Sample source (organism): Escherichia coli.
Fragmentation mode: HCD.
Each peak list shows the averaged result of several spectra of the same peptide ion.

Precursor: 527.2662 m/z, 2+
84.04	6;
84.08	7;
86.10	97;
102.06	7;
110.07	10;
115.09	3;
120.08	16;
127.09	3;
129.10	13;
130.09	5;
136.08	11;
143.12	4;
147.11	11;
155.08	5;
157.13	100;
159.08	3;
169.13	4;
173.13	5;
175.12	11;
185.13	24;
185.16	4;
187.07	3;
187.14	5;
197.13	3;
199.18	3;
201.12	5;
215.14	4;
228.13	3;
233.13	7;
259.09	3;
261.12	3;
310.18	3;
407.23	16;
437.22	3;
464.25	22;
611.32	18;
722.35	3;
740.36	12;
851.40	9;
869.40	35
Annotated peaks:
y1 +K: 147.11
y2 +Y: 310.18
y3 +P: 407.23
y4 +G: 464.25
y5 +F: 611.32
y6 +E: 740.36
y7 +E: 869.40
b2 +AI: 185.13
y1-18: 129.10
y1-17: 130.09
y6-18: 722.35
y7-18: 851.40
a2: 157.13
internal GP-28: 127.09
internal GP: 155.08
internal PY-28: 233.13
internal EE: 259.09
internal PY: 261.12
imm. E-18: 84.04
imm. K-17: 84.08
imm. L/I: 86.10
imm. E: 102.06
imm. F: 120.08
imm. Y: 136.08
Leading candidate: AIEEFGPYK - secure, 99%
Chemical formula: C50H72N10O15
Theoretical neutral mass: 1052.5179 Da
Protein match: Pyrimidine/purine nucleotide 5'-monophosphate nucleosidase (ppnN, P0ADR8)
Order not shown by the fragments: A1-I2